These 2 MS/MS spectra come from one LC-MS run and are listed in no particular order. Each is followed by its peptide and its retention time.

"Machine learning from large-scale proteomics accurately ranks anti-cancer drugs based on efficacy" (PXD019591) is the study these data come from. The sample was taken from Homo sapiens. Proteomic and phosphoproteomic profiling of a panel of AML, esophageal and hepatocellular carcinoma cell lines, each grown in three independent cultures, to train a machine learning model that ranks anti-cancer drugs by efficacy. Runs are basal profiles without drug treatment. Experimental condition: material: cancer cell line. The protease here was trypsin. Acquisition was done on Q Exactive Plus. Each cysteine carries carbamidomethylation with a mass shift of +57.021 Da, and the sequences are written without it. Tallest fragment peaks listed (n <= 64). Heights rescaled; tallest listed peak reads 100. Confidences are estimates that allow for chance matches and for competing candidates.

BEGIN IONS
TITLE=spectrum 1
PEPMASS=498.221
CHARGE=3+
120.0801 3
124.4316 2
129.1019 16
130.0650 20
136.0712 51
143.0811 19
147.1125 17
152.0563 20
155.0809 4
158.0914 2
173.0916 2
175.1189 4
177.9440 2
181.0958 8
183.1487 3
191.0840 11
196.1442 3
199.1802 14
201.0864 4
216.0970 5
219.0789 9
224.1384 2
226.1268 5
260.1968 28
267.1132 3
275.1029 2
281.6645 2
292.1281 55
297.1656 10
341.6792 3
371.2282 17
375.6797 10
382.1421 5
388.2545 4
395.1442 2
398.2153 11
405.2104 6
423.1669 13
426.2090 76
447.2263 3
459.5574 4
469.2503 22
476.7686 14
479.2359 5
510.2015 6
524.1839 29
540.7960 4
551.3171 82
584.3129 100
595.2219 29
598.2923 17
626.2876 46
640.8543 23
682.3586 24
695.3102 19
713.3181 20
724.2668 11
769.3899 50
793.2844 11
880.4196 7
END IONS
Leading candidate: S(ph)RAEAESMYQIK
Assignment confidence: 0.99
Peak assignments: y1-H2O = 129.1019 | y1 = 147.1125 | int AE-CO = 173.0916 | int SM-CO = 191.0840 | int AE = 201.0864 | int SM = 219.0789 | b2-H3PO4 = 226.1268 | y2 = 260.1968 | int YQ = 292.1281 | b3-H3PO4 = 297.1656 | y5^2+ = 341.6792 | y3-NH3 = 371.2282 | int SMY = 382.1421 | y3 = 388.2545 | b3 = 395.1442 | int YQI = 405.2104 | int MYQ = 423.1669 | b4-H3PO4 = 426.2090 | int SMYQ = 510.2015 | b4 = 524.1839 | y4 = 551.3171 | b5 = 595.2219 | b6-H3PO4 = 626.2876 | y5 = 682.3586 | b7-H3PO4 = 713.3181 | b6 = 724.2668 | y6 = 769.3899 | b7-H2O = 793.2844 | y7-H2O = 880.4196
RT: 37.5 min

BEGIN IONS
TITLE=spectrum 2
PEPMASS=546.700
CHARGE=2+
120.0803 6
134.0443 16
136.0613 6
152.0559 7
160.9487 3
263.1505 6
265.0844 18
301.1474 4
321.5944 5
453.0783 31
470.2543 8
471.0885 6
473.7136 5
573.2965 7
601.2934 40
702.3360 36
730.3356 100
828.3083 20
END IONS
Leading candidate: RLMS(ph)MEMD
Assignment confidence: 0.99
Peak assignments: y1 = 134.0443 | y2 = 265.0844 | b5-H3PO4^2+ = 301.1474 | b4-H3PO4 = 470.2543 | b5-H3PO4 = 601.2934 | b6-H3PO4 = 730.3356 | b6 = 828.3083
RT: 52.5 min